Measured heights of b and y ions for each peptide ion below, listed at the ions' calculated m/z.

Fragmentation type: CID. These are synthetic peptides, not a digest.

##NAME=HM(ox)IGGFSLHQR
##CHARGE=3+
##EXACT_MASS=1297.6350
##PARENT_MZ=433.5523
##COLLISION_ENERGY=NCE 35
143.054(3) (b2^2)
175.119(182) (y1)
220.622(539) (y3^2)
228.107(13) (b4^2)
277.164(138) (y4^2)
285.102(363) (b2)
303.178(464) (y2)
320.680(297) (y5^2)
330.152(30) (b6^2)
373.668(325) (b7^2)
394.214(93) (y6^2)
398.186(113) (b3)
440.236(791) (y3)
451.236(378) (y8^2)
455.207(44) (b4)
498.740(333) (b9^2)
507.778(1000) (y9^2)
512.229(242) (b5)
553.320(549) (y4)
562.769(60) (b10^2)
581.295(571) (y10^2)
640.353(268) (y5)
659.297(229) (b6)
746.329(270) (b7)
787.421(28) (y6)
844.442(18) (y7)
859.413(157) (b8)
901.464(88) (y8)
1014.548(5) (y9)

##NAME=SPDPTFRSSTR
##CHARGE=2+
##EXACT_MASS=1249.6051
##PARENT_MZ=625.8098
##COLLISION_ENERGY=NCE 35
175.119(1) (y1)
185.092(1) (b2)
276.167(2) (y2)
300.119(6) (b3)
303.670(1) (y5^2)
363.199(3) (y3)
377.204(3) (y6^2)
397.172(1) (b4)
401.198(1) (b7^2)
427.728(3) (y7^2)
450.231(12) (y4)
476.254(1000) (y8^2)
488.230(1) (b9^2)
498.219(1) (b5)
533.767(57) (y9^2)
538.754(2) (b10^2)
582.294(5) (y10^2)
606.332(2) (y5)
645.288(1) (b6)
753.400(1) (y6)
801.389(4) (b7)
854.448(1) (y7)
888.421(1) (b8)
951.501(2) (y8)
975.453(1) (b9)
1066.528(1) (y9)
1076.501(6) (b10)

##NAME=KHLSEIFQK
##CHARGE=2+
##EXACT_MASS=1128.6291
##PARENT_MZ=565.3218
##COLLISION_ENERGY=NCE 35
233.642(8) (b4^2)
266.161(114) (b2)
268.166(1) (y4^2)
275.171(39) (y2)
332.687(2) (y5^2)
354.706(2) (b6^2)
376.203(2) (y6^2)
379.245(133) (b3)
422.240(122) (y3)
428.240(21) (b7^2)
432.745(5) (y7^2)
466.277(22) (b4)
535.324(196) (y4)
595.320(96) (b5)
664.366(79) (y5)
708.404(113) (b6)
751.398(858) (y6)
855.472(204) (b7)
864.483(1000) (y7)
983.531(216) (b8)
1001.541(669) (y8)

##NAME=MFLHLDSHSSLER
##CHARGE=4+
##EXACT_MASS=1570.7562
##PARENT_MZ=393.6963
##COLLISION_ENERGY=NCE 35
175.119(8) (y1)
209.126(1) (y3^2)
265.133(6) (b4^2)
272.472(1) (y7^3)
279.116(24) (b2)
296.158(13) (y5^2)
304.162(6) (y2)
321.675(1) (b5^2)
327.825(9) (b8^3)
348.509(17) (y9^3)
356.836(11) (b9^3)
364.688(4) (y6^2)
379.189(7) (b6^2)
385.847(14) (b10^3)
408.204(63) (y7^2)
417.246(17) (y3)
431.890(225) (y11^3)
465.717(12) (y8^2)
466.555(6) (b12^3)
480.913(1000) (y12^3)
491.234(14) (b8^2)
504.278(20) (y4)
522.259(40) (y9^2)
529.259(5) (b4)
534.750(3) (b9^2)
590.789(37) (y10^2)
591.310(37) (y5)
634.808(2) (b11^2)
647.331(1) (y11^2)
728.369(1) (y6)
757.370(1) (b6)
844.402(1) (b7)

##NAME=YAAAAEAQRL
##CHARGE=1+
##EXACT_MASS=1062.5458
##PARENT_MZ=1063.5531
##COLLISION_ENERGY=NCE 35
306.145(15) (b3)
377.182(44) (b4)
416.262(38) (y3)
448.219(59) (b5)
487.299(739) (y4)
577.262(144) (b6)
616.341(45) (y5)
648.299(169) (b7)
687.378(122) (y6)
758.416(208) (y7)
776.357(169) (b8)
829.453(172) (y8)
900.490(56) (y9)
932.458(1000) (b9)

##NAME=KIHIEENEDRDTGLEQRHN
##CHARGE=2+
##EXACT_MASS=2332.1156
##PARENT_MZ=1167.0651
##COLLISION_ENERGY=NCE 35
379.245(16) (b3)
426.221(13) (y3)
492.329(33) (b4)
535.255(2) (y9^2)
554.279(264) (y4)
613.305(40) (y10^2)
621.372(89) (b5)
683.322(20) (y5)
690.331(11) (b11^2)
735.340(23) (y12^2)
740.855(21) (b12^2)
750.414(122) (b6)
769.366(3) (b13^2)
792.362(22) (y13^2)
796.406(22) (y6)
853.427(51) (y7)
864.457(62) (b7)
890.429(41) (b15^2)
921.404(89) (y15^2)
954.458(1000) (b16^2)
954.475(1000) (y8)
977.946(45) (y16^2)
993.500(270) (b8)
1069.502(188) (y9)
1108.527(969) (b9)
1225.603(502) (y10)
1264.628(85) (b10)
1340.630(70) (y11)
1379.655(769) (b11)
1469.673(23) (y12)
1480.703(14) (b12)
1537.724(19) (b13)
1583.716(58) (y13)
1650.808(25) (b14)
1712.758(12) (y14)
1779.851(158) (b15)
1841.801(23) (y15)
1907.909(5) (b16)

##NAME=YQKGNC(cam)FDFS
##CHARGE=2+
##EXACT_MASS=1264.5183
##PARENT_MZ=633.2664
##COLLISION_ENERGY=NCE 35
253.118(241) (y2)
292.129(311) (b2)
296.148(1) (b5^2)
368.145(39) (y3)
376.163(11) (b6^2)
420.224(94) (b3)
449.697(27) (b7^2)
477.246(38) (b4)
487.705(9) (y8^2)
507.211(402) (b8^2)
515.214(99) (y4)
551.735(79) (y9^2)
580.745(1000) (b9^2)
591.289(194) (b5)
675.244(97) (y5)
751.319(194) (b6)
789.287(24) (y6)
846.309(148) (y7)
898.388(331) (b7)
974.404(704) (y8)
1013.415(757) (b8)
1102.462(28) (y9)
1160.483(24) (b9)

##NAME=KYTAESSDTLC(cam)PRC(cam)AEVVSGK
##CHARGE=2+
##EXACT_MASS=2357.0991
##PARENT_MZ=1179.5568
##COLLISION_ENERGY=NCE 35
390.235(89) (y4)
393.213(14) (b3)
464.250(20) (b4)
489.303(96) (y5)
593.293(108) (b5)
618.346(11) (y6)
680.325(53) (b6)
688.345(16) (y12^2)
755.354(14) (b13^2)
767.357(44) (b7)
796.382(14) (y14^2)
839.898(18) (y15^2)
849.413(63) (y8)
870.888(13) (b15^2)
882.384(617) (b8)
883.414(152) (y16^2)
935.409(90) (b16^2)
947.935(46) (y17^2)
983.432(98) (b9)
983.454(98) (y18^2)
984.943(155) (b17^2)
1005.515(18) (y9)
1034.477(693) (b18^2)
1077.993(113) (b19^2)
1096.516(193) (b10)
1102.567(858) (y10)
1106.504(378) (b20^2)
1115.509(788) (y20^2)
1256.546(306) (b11)
1262.598(491) (y11)
1353.599(5) (b12)
1375.682(135) (y12)
1476.730(1000) (y13)
1509.700(22) (b13)
1591.757(140) (y14)
1678.789(145) (y15)
1740.768(42) (b15)
1765.821(277) (y16)
1869.811(247) (b16)
1894.863(79) (y17)
1965.901(46) (y18)
1968.879(146) (b17)

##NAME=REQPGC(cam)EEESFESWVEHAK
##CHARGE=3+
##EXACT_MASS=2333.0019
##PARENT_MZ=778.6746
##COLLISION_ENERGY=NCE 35
218.150(1) (y2)
256.135(3) (b4^2)
284.646(14) (b5^2)
286.151(31) (b2)
292.164(8) (y5^2)
355.209(77) (y3)
385.203(16) (y6^2)
414.210(237) (b3)
428.719(31) (y7^2)
429.182(45) (b7^2)
484.251(193) (y4)
493.241(57) (y8^2)
493.703(57) (b8^2)
511.262(23) (b4)
558.225(72) (b9^2)
566.775(51) (y9^2)
568.284(62) (b5)
583.320(215) (y5)
601.741(184) (b10^2)
610.291(121) (y10^2)
674.812(57) (y11^2)
675.275(118) (b11^2)
728.314(150) (b6)
739.796(196) (b12^2)
769.399(1000) (y6)
803.855(27) (y13^2)
856.431(450) (y7)
857.357(366) (b7)
876.352(90) (b14^2)
883.870(48) (y14^2)
912.381(31) (y15^2)
925.886(89) (b15^2)
985.474(329) (y8)
986.400(291) (b8)
990.407(68) (b16^2)
1024.936(32) (y17^2)
1058.937(102) (b17^2)
1089.458(23) (y18^2)
1115.442(136) (b9)
1132.542(141) (y9)
1202.474(133) (b10)
1219.574(128) (y10)
1348.617(37) (y11)
1349.543(64) (b11)
1477.659(9) (y12)
1478.585(49) (b12)
1565.617(21) (b13)
1606.702(3) (y13)
1751.697(5) (b14)
1850.765(3) (b15)

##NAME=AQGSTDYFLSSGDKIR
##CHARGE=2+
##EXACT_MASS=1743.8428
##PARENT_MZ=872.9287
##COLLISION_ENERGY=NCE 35
257.124(13) (b3)
288.203(22) (y2)
344.156(15) (b4)
416.298(321) (y3)
438.251(18) (y8^2)
445.204(8) (b5)
511.785(18) (y9^2)
531.325(39) (y4)
560.231(104) (b6)
588.346(185) (y5)
593.317(72) (y10^2)
650.830(31) (y11^2)
675.378(325) (y6)
701.354(144) (y12^2)
723.294(68) (b7)
729.331(13) (b14^2)
744.870(134) (y13^2)
762.410(1000) (y7)
773.381(795) (y14^2)
785.873(17) (b15^2)
837.410(164) (y15^2)
875.495(35) (y8)
983.447(88) (b9)
1022.563(686) (y9)
1070.479(32) (b10)
1157.511(11) (b11)
1185.626(804) (y10)
1214.532(6) (b12)
1300.653(222) (y11)
1329.559(122) (b13)
1401.701(135) (y12)
1457.654(26) (b14)
1488.733(33) (y13)
1545.754(238) (y14)
1570.738(90) (b15)